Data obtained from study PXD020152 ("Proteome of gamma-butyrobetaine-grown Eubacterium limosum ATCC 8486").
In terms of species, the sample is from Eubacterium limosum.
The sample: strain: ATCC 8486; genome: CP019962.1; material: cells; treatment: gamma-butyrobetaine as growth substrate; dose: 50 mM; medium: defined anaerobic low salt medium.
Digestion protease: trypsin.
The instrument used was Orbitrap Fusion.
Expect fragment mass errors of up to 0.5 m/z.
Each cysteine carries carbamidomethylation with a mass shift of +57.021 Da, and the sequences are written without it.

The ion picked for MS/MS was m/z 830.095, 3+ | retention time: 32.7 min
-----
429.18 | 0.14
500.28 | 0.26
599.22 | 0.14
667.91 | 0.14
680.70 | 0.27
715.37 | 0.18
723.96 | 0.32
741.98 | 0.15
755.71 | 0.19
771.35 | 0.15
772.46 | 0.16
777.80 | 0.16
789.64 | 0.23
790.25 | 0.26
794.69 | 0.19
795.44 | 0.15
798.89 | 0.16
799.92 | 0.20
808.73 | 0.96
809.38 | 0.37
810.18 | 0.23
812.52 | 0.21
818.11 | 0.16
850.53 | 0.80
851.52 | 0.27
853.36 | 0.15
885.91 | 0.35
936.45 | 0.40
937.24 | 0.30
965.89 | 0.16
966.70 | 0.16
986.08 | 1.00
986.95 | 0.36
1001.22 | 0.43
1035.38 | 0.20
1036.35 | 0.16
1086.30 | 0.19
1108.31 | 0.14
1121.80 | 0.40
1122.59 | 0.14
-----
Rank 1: VFATVVTAGDELDALRQPSDEVR, 90%
PTMs: none | Chemical formula: C107H174N30O38 | Calculated mass: 2487.2605 Da | Order not shown by the fragments: V1-F2, T4-V6, G9-E21, V22-R23
Fragment assignments:
b5-H2O or y4-H2O: 500.28
y13-H2O^2+: 755.71
b8: 789.64
y7-H2O: 812.52
y15^2+: 850.53
y16^2+: 885.91
y17^2+: 936.45
y18^2+ or b19^2+: 986.08
y20^2+: 1086.30
b21^2+: 1108.31
y21^2+: 1121.80